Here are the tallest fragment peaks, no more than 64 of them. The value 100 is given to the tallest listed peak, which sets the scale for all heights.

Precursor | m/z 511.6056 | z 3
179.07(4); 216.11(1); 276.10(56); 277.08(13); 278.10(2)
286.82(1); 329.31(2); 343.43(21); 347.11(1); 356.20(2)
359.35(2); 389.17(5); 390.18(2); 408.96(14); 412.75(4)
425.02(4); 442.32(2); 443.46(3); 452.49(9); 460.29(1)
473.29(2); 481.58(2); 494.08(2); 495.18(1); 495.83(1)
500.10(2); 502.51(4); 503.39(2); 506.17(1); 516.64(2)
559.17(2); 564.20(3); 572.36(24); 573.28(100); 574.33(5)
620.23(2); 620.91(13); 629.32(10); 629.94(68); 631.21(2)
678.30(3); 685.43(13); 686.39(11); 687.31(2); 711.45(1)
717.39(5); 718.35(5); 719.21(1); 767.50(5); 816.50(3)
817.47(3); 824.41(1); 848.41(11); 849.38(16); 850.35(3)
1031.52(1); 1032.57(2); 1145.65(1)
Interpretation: [+229.1629]-ENVIMSQILPC[+57.0215] (confidence 0.99)
Elemental formula: C63[13C]4H114N15[15N]O20S2
Calculated mass: 1531.7941 Da
Mass error: +0.5 ppm
Share of listed intensity explained: 59%
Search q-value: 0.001
Observed mass: 1531.795 Da
Cleavage: one end was not made by the enzyme
Identified fragments:
- y1 +C[+57.0215], 179.07
- y2 +P, 276.10
- y3 +L, 389.17
- y6 +SQI, 717.39
- y7 +M, 848.41
- b2 +[+229.1629]-EN, 473.29
- b3 +V, 572.36
- b4 +I, 685.43
- b4 2+, 343.43
- b5 +M, 816.50
- b5 2+, 408.96
- b6 2+ +S, 452.49
- b7 +Q, 1031.52
- b8 2+ +I, 573.28
- b9 2+ +L, 629.32
- b6-H2O 2+, 443.46
- y3 isotope, 390.18

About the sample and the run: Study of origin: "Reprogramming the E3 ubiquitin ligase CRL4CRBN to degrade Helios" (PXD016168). The specimen is from Homo sapiens. Experimental condition: run type: fraction series; strain: Jurkat; material: cells; health: T-cell acute lymphoblastic leukemia cell line; time: 4 hours; tmt channels: vehicle (DMSO) x3, ALV1 1 µM, ALV2 1 µM; fraction: 3. Protease: trypsin. Spectra from Orbitrap Fusion Lumos, fragmentation method CID. Fragment tolerance: 0.5 m/z.